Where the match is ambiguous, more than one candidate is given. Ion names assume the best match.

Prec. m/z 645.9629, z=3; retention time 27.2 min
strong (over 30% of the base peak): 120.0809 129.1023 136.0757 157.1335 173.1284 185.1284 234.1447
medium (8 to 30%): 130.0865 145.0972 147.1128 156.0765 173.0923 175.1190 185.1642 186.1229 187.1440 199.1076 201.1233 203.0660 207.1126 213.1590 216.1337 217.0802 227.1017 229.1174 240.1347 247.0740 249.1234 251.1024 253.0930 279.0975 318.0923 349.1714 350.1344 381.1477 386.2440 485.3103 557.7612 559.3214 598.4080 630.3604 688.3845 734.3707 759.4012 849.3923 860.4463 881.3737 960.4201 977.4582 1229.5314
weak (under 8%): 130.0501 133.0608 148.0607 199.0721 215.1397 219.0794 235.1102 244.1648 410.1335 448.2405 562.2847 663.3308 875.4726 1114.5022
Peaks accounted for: y1 147.1128 | y2 234.1447 | y3 349.1714 | y4 448.2405 | y5 562.2847 | y6 663.3308 | y7 734.3707 | y8 849.3923 | y9 977.4582 | y10 1114.5022 | y10^2 557.7612 | y11 1229.5314 | b2 185.1284 | y1-H2O 129.1023 | y1-NH3 130.0865 | y2-H2O 216.1337 | y9-NH3 960.4201 | a2 157.1335 | int AYD 350.1344 | immonium Y 136.0757
Candidate peptides:
* LAYDMIDHQDATNVDSK | 0.99
Calculated mass: 1934.8680 Da
Precursor mass error: -0.6 ppm
Explained intensity: 50%
Specificity: one end was not made by the enzyme

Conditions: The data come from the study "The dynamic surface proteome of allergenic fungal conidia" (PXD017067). Sample conditions: organism: Alternaria alternata; material: resting conidia. The enzyme used for digestion was trypsin. Data acquired on Q Exactive.